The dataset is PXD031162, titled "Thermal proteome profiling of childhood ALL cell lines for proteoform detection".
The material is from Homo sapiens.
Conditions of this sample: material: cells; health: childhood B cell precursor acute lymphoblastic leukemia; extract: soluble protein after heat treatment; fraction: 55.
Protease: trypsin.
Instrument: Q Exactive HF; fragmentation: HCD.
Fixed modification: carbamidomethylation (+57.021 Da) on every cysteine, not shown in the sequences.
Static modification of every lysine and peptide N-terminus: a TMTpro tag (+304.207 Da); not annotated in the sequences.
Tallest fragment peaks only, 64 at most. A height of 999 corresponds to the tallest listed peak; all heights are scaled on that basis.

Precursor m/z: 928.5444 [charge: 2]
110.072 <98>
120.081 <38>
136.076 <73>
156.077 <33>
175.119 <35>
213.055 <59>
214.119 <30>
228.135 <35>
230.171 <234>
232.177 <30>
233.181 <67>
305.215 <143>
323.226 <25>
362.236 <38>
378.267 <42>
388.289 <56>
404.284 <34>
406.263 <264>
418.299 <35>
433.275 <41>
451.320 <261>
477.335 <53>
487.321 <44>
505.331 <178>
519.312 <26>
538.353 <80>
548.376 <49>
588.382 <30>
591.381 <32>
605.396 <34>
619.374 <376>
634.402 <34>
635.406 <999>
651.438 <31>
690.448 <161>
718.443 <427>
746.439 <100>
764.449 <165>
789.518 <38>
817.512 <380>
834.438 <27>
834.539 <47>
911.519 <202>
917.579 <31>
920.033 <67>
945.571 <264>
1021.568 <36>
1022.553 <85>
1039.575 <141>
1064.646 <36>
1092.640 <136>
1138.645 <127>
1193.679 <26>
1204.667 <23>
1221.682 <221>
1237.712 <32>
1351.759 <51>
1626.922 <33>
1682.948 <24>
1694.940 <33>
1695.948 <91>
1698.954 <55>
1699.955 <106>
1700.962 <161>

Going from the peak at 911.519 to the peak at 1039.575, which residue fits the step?
It works out to 128.056, which fits glutamine (Q) (residue mass 128.059).

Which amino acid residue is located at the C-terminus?
Lysine, written K.

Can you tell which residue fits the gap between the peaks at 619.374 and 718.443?
The gap is 99.069, which matches valine (V), residue mass 99.068.

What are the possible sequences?
TVNVVQFEPSK
P(correct): 0.99

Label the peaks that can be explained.
451.320 = y1+, 538.353 = y2+, 635.406 = y3+, 764.449 = y4+, 911.519 = y5+, 1039.575 = y6+, 1138.645 = y7+, 1237.712 = y8+, 1351.759 = y9+, 406.263 = b1+, 505.331 = b2+, 619.374 = b3+, 718.443 = b4+, 817.512 = b5+, 945.571 = b6+, 1092.640 = b7+, 1221.682 = b8+, 746.439 = y4-H2O+, 1021.568 = y6-H2O+, 1022.553 = y6-NH3+, 487.321 = b2-H2O+, 1204.667 = b8-NH3+, 378.267 = a1+, 477.335 = a2+, 591.381 = a3+, 690.448 = a4+, 789.518 = a5+, 917.579 = a6+, 1064.646 = a7+, 1193.679 = a8+, 920.033 = p-NH3++, 214.119 = internal VN, 228.135 = internal VQ, 120.081 = Imm-F, 305.215 = whole tag

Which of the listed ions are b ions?
b1, b2, b3, b4, b5, b6, b7 and b8.

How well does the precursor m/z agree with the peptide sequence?
The calculated m/z equals 928.5423; accordingly, the error equals +2.3 ppm.

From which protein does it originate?
Glycine--tRNA ligase (GARS1, P41250), residues 491 to 501.